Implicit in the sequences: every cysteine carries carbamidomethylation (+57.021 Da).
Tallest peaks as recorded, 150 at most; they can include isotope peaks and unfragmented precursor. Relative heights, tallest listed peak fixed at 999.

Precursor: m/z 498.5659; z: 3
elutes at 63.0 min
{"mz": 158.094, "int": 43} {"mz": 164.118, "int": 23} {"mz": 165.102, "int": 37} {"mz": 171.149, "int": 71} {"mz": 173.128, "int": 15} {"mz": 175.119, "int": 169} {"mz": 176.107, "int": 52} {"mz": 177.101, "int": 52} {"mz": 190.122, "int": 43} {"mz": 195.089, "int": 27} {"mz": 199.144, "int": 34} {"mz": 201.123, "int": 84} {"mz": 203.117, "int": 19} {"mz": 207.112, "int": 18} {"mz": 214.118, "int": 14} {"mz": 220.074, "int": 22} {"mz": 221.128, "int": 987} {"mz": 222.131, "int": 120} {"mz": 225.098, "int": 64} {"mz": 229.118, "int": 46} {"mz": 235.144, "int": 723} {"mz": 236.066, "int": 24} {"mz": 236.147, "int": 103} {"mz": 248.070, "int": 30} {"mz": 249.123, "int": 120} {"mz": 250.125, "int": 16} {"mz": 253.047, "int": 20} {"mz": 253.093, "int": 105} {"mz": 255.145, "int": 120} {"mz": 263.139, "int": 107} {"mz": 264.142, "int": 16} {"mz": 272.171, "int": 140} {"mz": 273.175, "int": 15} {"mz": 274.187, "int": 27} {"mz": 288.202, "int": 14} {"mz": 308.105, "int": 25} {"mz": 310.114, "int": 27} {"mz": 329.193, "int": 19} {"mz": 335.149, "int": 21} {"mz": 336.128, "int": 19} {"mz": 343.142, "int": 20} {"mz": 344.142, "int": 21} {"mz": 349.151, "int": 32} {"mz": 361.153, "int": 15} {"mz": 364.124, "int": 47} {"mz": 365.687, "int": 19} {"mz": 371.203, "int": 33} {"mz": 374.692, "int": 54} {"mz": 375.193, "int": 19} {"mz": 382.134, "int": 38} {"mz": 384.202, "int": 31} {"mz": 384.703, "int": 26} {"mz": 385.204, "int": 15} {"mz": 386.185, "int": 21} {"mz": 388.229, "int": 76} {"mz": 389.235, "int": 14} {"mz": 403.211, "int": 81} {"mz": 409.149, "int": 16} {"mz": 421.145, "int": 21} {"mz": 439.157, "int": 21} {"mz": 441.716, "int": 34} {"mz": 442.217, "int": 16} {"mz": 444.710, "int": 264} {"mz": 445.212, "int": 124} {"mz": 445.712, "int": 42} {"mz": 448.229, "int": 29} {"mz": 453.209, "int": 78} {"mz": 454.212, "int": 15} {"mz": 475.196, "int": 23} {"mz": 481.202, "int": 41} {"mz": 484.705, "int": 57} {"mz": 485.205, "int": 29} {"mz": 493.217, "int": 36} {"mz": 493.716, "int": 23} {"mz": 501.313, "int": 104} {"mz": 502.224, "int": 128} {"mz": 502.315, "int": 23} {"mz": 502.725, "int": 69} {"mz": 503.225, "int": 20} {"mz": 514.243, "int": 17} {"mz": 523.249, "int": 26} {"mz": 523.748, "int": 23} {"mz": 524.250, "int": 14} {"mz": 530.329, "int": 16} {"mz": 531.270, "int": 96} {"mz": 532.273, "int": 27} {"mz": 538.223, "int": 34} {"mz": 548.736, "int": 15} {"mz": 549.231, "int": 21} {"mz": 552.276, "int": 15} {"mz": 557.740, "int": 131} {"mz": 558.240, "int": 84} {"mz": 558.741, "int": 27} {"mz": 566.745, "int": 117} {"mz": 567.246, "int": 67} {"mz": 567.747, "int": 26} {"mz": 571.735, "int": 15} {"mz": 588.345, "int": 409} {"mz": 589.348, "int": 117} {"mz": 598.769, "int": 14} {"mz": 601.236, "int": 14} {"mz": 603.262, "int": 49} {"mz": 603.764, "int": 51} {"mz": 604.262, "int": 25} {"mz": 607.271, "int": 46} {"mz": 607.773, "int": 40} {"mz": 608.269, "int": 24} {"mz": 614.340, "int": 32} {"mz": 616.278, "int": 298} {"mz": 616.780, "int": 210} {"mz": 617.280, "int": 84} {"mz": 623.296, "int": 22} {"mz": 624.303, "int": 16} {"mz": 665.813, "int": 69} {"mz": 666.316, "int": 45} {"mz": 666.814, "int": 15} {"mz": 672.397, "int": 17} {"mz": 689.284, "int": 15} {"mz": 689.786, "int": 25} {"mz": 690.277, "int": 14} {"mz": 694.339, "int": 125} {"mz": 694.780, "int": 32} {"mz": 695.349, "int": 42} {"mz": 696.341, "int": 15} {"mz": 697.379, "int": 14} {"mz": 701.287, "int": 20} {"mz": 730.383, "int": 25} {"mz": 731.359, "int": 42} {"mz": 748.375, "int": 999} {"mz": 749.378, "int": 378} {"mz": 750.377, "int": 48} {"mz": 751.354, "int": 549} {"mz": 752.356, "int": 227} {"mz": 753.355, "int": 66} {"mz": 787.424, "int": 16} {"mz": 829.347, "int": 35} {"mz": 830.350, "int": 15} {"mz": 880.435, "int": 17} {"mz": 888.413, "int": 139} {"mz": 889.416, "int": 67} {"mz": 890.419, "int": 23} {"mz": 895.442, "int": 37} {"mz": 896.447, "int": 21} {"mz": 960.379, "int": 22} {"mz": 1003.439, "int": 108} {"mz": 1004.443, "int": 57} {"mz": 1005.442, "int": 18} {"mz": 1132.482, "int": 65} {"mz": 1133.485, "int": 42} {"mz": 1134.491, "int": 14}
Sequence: YVVEDHGYQMPR [99%]
Modified residues: none; Monoisotopic mass: 1492.6769 Da; Mass error: -0.7 ppm; Explained intensity: 52%; Cleavages seen: 11 of 11; From protein: Branched-chain amino acid ABC transporter, periplasmic substrate-binding protein (SPO1846, Q5LSC2); Observed mass: 1492.676 Da; Residues the ladder does not order: none
Assigned peaks:
158.094	y1-NH3
171.149	int(VV-CO)
175.119	y1
195.089	int(HG)
199.144	int(VV)
201.123	int(VE-CO)
225.098	int(DH-CO)
229.118	int(VE)
235.144	a2
236.147	a2 M+1
253.093	int(DH)
255.145	y2-NH3
263.139	b2
264.142	b2 M+1
272.171	y2
273.175	y2 M+1
310.114	int(DHG)
344.142	int(VED)
349.151	int(GYQ)
364.124	int(EDH-H2O)
382.134	int(EDH)
385.204	y3-H2O
386.185	y3-NH3
403.211	y3
439.157	int(EDHG)
444.710	y7++
445.212	y7++ M+1
445.712	y7++ M+2
481.202	int(VEDH)
493.217	y8-H2O++
493.716	y8-H2O++ M+1
502.224	y8++
502.725	y8++ M+1
503.225	y8++ M+2
514.243	y4-NH3
531.270	y4
532.273	y4 M+1
557.740	y9-H2O++
558.240	y9-H2O++ M+1
558.741	y9-H2O++ M+2
566.745	y9++
567.246	y9++ M+1
567.747	y9++ M+2
607.271	y10-H2O++
607.773	y10-H2O++ M+1
616.278	y10++
616.780	y10++ M+1
617.280	y10++ M+2
665.813	y11++
666.316	y11++ M+1
666.814	y11++ M+2
694.339	y5
751.354	y6
752.356	y6 M+1
753.355	y6 M+2
888.413	y7
889.416	y7 M+1
890.419	y7 M+2
1003.439	y8
1004.443	y8 M+1
1005.442	y8 M+2
1132.482	y9
1133.485	y9 M+1
1134.491	y9 M+2

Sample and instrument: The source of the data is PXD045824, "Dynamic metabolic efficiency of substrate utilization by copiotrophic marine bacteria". The study covers Alteromonas macleodii and Ruegeria pomeroyi DSS-3. Experimental condition: strain: DSS-3; material: cells; medium: acetate. Proteins were proteolysed with trypsin. Instrument for these spectra: Orbitrap Fusion.